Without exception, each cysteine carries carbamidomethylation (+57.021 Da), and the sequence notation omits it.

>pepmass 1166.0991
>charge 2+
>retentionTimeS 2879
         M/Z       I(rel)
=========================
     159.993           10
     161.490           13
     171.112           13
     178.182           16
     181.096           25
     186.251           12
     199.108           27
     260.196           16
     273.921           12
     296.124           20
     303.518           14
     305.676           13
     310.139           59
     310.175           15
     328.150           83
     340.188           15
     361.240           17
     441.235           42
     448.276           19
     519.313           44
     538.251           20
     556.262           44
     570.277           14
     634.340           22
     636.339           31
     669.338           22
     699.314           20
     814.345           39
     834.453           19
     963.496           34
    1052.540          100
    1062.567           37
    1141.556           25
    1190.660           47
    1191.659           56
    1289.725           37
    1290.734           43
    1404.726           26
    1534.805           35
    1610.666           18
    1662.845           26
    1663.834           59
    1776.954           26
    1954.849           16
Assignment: LDPTEIEEDVKVESLDASTLK
P(correct): 99%
PTMs: none | Elemental formula: C100H167N23O40 | Theoretical neutral mass: 2330.1741 Da | Error: +4.1 ppm | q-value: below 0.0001 | Protein: Pescadillo homolog (NOP7, P53261) | Taxon: Saccharomyces cerevisiae | Measured neutral mass: 2330.184 Da | Residues the ladder does not order: L1-E5, E7-D9, S14-L15, L20-K21
Peak identities:
- y2, 260.196
- internal PTE-H2O, 310.139
- internal PTE, 328.150
- y3, 361.240
- internal PTEI, 441.235
- y4, 448.276
- y5, 519.313
- b5-H2O, 538.251
- b5, 556.262
- internal PTEIE, 570.277
- y6, 634.340
- b6, 669.338
- internal PTEIEE, 699.314
- y8, 834.453
- y9, 963.496
- y10, 1062.567
- y11, 1190.660
- y11 iso1, 1191.659
- y12, 1289.725
- y12 iso1, 1290.734
- y15, 1662.845

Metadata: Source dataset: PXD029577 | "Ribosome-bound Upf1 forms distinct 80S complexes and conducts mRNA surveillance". Species: Saccharomyces cerevisiae. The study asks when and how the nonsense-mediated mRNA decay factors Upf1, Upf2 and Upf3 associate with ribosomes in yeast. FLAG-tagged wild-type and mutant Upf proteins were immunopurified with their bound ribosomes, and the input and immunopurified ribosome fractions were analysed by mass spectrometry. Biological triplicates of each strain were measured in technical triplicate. Sample conditions: method: Orbitrap Fusion Lumos, C-terminal FLAG tag dataset. Peptides were generated by digestion with trypsin.